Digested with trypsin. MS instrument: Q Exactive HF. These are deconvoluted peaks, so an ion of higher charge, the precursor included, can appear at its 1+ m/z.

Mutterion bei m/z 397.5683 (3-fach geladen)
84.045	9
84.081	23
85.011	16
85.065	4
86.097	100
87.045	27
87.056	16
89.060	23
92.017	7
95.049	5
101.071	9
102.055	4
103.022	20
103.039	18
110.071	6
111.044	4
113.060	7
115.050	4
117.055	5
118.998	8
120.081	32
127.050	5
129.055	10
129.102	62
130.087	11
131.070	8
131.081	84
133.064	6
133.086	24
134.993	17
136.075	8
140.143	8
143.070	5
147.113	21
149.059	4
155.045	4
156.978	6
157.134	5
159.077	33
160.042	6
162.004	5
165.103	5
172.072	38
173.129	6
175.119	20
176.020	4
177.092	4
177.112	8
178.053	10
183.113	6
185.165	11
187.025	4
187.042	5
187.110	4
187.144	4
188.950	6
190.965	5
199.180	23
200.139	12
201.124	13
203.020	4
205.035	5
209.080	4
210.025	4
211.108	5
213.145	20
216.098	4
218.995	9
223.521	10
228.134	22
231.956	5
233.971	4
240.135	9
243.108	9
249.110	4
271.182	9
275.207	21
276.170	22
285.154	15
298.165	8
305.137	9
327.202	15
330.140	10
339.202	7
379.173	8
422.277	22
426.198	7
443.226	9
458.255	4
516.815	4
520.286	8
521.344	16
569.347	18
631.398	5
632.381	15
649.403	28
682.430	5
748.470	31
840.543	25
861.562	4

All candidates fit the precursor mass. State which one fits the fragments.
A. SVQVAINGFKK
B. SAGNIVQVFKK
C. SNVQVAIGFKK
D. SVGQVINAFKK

Which one? B, SAGNIVQVFKK. Matched b and y ions: 4 for A, 12 for B, 3 for C and 4 for D.

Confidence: 0.99
Annotated peaks: 147.113 [y1] | 275.207 [y2] | 422.277 [y3] | 521.344 [y4] | 649.403 [y5] | 748.470 [y6] | 861.562 [y7] | 516.815 [y9²⁺] | 159.077 [b2] | 216.098 [b3] | 330.140 [b4] | 443.226 [b5] | 129.102 [y1-H2O] | 130.087 [y1-NH3] | 632.381 [y5-NH3] | 426.198 [b5-NH3] | 131.081 [a2] | 243.108 [AGN internal] | 285.154 [GNI internal] | 327.202 [NIV internal] | 84.045 [imm. Q-NH3] | 84.081 [imm. K-NH3] | 86.097 [imm. L/I] | 87.056 [imm. N] | 101.071 [imm. Q] | 120.081 [imm. F]